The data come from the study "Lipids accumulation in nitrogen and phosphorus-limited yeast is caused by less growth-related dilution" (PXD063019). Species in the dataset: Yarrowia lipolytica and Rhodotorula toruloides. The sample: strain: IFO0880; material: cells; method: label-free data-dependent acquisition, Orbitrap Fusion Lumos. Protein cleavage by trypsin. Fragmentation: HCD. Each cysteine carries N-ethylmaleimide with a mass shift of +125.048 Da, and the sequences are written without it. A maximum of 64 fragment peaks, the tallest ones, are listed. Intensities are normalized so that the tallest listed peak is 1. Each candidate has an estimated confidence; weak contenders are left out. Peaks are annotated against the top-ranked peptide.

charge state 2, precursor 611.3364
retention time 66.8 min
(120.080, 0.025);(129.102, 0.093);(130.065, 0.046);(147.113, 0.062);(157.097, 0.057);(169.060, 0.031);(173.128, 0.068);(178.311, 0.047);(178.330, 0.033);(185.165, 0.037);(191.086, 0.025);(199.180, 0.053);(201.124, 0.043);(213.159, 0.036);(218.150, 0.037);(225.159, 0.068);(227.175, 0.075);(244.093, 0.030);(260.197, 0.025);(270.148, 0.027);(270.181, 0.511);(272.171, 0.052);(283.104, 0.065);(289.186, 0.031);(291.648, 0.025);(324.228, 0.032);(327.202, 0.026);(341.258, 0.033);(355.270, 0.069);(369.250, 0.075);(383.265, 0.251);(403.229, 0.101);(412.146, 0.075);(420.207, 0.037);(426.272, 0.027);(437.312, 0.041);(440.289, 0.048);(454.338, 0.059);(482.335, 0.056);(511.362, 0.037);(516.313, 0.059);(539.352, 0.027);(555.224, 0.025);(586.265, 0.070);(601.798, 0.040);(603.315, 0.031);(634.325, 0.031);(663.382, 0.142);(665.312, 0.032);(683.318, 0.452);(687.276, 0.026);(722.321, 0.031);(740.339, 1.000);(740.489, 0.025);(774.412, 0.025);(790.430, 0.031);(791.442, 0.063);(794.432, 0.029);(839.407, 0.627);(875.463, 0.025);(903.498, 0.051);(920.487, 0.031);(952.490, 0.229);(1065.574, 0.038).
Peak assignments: 147.113 [y1+], 586.265 [y5+], 683.318 [y6+], 740.339 [y7+], 839.407 [y8+], 420.207 [y8++], 952.490 [y9+], 1065.574 [y10+], 157.097 [b2+], 270.181 [b3+], 383.265 [b4+], 482.335 [b5+], 539.352 [b6+], 129.102 [a2+], 355.270 [a4+], 454.338 [a5+], 511.362 [a6+], 185.165 [VL-CO internal], 199.180 [LL-CO internal], 213.159 [VL internal], 227.175 [LL internal]
Putative peptide: GVLLVGPPGCGK
Certainty: 99%
PTMs: only the fixed ones
Intensity explained: 68%
Measured neutral mass: 1220.658 Da
Order not fixed by the main ion series: G1-V2, P8-G11